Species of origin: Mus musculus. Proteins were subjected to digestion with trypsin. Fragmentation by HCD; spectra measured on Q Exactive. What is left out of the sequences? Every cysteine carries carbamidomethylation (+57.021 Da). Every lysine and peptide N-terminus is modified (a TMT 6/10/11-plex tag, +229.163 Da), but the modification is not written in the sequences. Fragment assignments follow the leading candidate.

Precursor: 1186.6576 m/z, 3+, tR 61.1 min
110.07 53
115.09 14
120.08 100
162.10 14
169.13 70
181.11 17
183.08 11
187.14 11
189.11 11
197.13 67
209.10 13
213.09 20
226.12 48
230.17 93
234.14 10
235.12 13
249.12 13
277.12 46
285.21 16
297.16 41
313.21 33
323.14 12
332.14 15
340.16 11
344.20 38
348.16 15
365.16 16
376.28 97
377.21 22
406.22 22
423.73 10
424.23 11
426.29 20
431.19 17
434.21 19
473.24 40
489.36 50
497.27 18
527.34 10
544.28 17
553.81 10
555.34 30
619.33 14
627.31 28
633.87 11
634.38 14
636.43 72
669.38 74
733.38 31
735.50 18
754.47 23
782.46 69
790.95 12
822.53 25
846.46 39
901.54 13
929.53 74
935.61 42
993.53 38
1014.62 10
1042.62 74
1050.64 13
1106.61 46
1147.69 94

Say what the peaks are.
mz,ion
120.08,imm(F)
376.28,y1
1147.69,y8
230.17,cleaved tag
669.38,b4-CH4SO
929.53,b6-CH4SO
1042.62,b7-CH4SO
636.43,y3
782.46,b5-CH4SO
110.07,imm(H)
489.36,y2
1106.61,b7
935.61,y6
297.16,internal PQA
473.24,internal PVFE
846.46,b5
344.20,internal PVF
993.53,b6
733.38,b4
555.34,b3-CH4SO
822.53,y5
377.21,b1
426.29,b2-CH4SO
434.21,internal PQAH
735.50,y4
544.28,internal PVFEA
348.16,internal FEA
619.33,b3
634.38,y9-H2O 2+ iso1
1050.64,y7
790.95,y12 2+
633.87,y9-H2O 2+
340.16,internal NPQ

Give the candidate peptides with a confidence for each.
M(+15.99)LENIFLPVFEATINPQAHPDLSVFLK, probability 99%